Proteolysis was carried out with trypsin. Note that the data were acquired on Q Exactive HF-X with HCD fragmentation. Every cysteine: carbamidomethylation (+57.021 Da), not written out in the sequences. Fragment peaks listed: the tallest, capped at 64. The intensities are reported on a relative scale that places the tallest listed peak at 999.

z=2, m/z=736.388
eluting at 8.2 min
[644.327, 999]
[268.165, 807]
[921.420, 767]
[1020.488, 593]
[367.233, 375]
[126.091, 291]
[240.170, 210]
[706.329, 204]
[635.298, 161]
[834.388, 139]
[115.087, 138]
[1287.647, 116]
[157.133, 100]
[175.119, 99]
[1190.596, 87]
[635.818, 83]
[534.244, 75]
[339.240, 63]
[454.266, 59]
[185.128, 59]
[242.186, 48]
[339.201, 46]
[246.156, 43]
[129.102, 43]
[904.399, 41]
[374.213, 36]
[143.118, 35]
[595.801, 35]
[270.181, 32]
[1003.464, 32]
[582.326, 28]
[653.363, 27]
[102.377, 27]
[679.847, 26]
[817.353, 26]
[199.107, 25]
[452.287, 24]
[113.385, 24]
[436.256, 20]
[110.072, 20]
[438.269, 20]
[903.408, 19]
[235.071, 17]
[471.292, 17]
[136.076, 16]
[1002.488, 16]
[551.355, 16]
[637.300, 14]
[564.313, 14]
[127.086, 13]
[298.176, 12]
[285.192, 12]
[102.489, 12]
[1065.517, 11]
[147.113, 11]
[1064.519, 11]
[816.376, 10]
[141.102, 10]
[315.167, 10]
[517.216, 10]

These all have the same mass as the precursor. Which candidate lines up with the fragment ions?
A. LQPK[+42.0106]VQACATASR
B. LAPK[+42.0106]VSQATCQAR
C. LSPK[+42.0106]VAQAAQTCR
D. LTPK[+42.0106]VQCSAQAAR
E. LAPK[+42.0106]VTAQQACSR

Option B.

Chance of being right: 0.99
Annotated peaks: 126.091 = imm(K(ac)-NH3), 143.118 = imm(K(ac)), 157.133 = a2+, 175.119 = y1+, 185.128 = b2+, 240.170 = internal PK[+42.0106]-CO, 242.186 = internal K[+42.0106]V-CO, 246.156 = y2+, 268.165 = internal PK[+42.0106], 270.181 = internal K[+42.0106]V, 315.167 = internal VSQ, 339.201 = internal APK[+42.0106], 367.233 = internal PK[+42.0106]V, 374.213 = y3+, 438.269 = internal APK[+42.0106]V, 452.287 = b4+, 454.266 = internal PK[+42.0106]VS, 517.216 = y4-NH3+, 534.244 = y4+, 551.355 = b5+, 582.326 = internal PK[+42.0106]VSQ, 595.801 = y10++, 635.298 = y5+, 635.818 = y11-NH3++, 644.327 = y11++, 653.363 = internal PK[+42.0106]VSQA, 679.847 = y12++, 706.329 = y6+, 816.376 = y7-H2O+, 834.388 = y7+, 903.408 = y8-H2O+, 904.399 = y8-NH3+, 921.420 = y8+, 1003.464 = y9-NH3+, 1020.488 = y9+, 1190.596 = y10+, 1287.647 = y11+